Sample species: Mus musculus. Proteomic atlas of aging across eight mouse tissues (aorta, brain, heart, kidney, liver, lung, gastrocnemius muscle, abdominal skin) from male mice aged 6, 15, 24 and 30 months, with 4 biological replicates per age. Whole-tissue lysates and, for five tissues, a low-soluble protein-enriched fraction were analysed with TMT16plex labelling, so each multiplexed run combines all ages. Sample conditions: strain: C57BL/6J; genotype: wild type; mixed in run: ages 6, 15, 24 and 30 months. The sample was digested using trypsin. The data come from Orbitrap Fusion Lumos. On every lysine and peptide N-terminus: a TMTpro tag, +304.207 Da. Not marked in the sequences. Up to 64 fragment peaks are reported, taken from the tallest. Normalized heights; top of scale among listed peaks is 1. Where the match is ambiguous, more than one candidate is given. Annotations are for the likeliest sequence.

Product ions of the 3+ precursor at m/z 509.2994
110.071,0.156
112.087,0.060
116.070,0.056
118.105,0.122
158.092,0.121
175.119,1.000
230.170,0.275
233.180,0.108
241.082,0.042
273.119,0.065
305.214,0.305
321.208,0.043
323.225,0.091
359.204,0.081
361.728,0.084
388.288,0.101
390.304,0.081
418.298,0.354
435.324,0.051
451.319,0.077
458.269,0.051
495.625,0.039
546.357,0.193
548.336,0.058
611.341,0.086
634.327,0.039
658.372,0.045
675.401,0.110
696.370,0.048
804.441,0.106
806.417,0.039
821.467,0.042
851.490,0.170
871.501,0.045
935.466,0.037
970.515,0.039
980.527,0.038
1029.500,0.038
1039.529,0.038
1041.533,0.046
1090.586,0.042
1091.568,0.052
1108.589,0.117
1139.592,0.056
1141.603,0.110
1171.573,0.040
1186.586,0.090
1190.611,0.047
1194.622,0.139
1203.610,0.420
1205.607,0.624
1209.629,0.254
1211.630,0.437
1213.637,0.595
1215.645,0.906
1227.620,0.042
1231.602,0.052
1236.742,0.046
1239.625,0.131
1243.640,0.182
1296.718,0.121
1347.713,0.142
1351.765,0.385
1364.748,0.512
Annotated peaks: y1+ = 175.119; y3++ = 361.728; y4+ = 851.490; y5+ = 980.527; y6+ = 1108.589; b1+ = 418.298; b2+ = 546.357; b3+ = 675.401; b4+ = 804.441; b5+ = 1236.742; b6+ = 1351.765; y1-NH3+ = 158.092; y2-NH3+ = 273.119; y6-H2O+ = 1090.586; y6-NH3+ = 1091.568; b3-NH3+ = 658.372; a1+ = 390.304; internal EEKD = 806.417; Imm-R-NH3 = 112.087; intact tag = 305.214
Matches:
1. LQEEKDR [99%]
Mods: only the fixed ones
Chemical formula: C53[13C]14H114N14[15N]4O21
Error: +0.4 ppm
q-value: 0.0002
Protein's organism: Mus musculus
Measured neutral mass: 1524.876 Da
Order taken from the database: none